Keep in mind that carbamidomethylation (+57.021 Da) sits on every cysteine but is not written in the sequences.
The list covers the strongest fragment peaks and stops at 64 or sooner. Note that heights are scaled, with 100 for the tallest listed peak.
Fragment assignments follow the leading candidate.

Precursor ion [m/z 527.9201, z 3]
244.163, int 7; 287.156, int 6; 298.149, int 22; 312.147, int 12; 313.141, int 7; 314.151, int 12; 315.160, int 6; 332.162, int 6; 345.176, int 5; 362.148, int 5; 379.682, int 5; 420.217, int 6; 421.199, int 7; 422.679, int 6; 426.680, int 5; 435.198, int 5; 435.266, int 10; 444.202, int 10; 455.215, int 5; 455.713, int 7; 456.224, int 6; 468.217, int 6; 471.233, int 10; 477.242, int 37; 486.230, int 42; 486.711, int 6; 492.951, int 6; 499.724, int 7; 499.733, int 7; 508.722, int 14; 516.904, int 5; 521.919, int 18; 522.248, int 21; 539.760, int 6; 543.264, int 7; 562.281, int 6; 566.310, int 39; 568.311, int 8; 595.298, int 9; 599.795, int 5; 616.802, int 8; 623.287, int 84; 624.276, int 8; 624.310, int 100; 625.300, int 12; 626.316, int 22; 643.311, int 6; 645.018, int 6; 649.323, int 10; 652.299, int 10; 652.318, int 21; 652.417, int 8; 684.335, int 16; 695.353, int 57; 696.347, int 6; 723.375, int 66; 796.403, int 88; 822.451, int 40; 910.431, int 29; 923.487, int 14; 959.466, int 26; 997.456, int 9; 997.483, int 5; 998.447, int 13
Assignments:
* 435.266 = y3
* 566.310 = y4
* 695.353 = y5
* 796.403 = y6
* 959.466 = y7
* 486.230 = b4
* 623.287 = b5
* 312.147 = b5++
* 444.202 = b7++
* 508.722 = b8++
* 471.233 = y7-H2O++
* 539.760 = y8-H2O++
* 468.217 = b4-H2O
* 435.198 = b7-H2O++
* 499.724 = b8-H2O++
* 521.919 = p-H2O+++
* 522.248 = p-NH3+++
Putative IDs:
1. ERAEHYTEMFIR, high, 99%
Modified residues: none; Chemical formula: C69H104N20O21S; Precursor mass error: -1.3 ppm; Explained intensity: 42%; Backbone bonds with an ion: 6 of 11; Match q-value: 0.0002; Observed mass: 1580.738 Da

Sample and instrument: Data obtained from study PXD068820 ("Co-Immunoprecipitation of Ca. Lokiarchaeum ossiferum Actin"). The sample derives from Candidatus Lokiarchaeum ossiferum. The sample: material: formaldehyde-crosslinked cell lysate; treatment: IgG beads (control); extract: immunoprecipitation, on-bead digest. Proteins were subjected to digestion with trypsin. The instrument in this experiment was timsTOF HT.